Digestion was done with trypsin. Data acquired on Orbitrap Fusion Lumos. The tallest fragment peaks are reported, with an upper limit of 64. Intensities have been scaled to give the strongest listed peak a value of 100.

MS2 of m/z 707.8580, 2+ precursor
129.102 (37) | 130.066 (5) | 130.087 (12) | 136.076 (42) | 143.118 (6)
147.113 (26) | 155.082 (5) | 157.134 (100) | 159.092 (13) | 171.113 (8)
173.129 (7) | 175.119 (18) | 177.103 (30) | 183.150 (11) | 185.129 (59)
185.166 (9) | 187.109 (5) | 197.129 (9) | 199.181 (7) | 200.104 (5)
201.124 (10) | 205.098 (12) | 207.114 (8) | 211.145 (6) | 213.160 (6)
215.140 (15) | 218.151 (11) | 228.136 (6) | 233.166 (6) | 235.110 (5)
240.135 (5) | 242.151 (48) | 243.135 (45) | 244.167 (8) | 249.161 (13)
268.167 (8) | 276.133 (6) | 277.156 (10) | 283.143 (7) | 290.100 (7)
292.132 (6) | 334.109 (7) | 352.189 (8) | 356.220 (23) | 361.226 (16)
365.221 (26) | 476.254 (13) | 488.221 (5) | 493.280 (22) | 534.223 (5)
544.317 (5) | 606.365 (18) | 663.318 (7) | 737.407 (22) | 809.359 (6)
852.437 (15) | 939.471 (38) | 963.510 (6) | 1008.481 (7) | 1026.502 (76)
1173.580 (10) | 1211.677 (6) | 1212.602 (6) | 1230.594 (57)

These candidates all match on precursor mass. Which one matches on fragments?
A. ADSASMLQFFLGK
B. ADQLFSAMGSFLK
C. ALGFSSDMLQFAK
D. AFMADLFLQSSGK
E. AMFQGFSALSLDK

C, peptide ALGFSSDMLQFAK. Match counts for b and y ions: 1 for A, 1 for B, 15 for C, 1 for D and 2 for E.

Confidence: 99%
What each peak is: a2 at 157.13 | y9 at 1026.50 | b2 at 185.13 | y11 at 1230.59 | b3 at 242.15 | y8 at 939.47 | y1-H2O at 129.10 | internal GF-CO at 177.10 | y3 at 365.22 | y1 at 147.11 | y4 at 493.28 | y6 at 737.41 | y5 at 606.37 | y7 at 852.44 | b5 at 476.25 | y1-NH3 at 130.09 | internal GF at 205.10 | y2 at 218.15 | y10 at 1173.58 | y2-NH3 at 201.12 | internal LG at 171.11 | internal FS-CO at 207.11 | internal SSD at 290.10 | y9-H2O at 1008.48 | internal SDM at 334.11 | internal LG-CO at 143.12 | b8 at 809.36 | internal GFS at 292.13 | y11-H2O at 1212.60 | internal FS at 235.11 | internal DMLQ at 488.22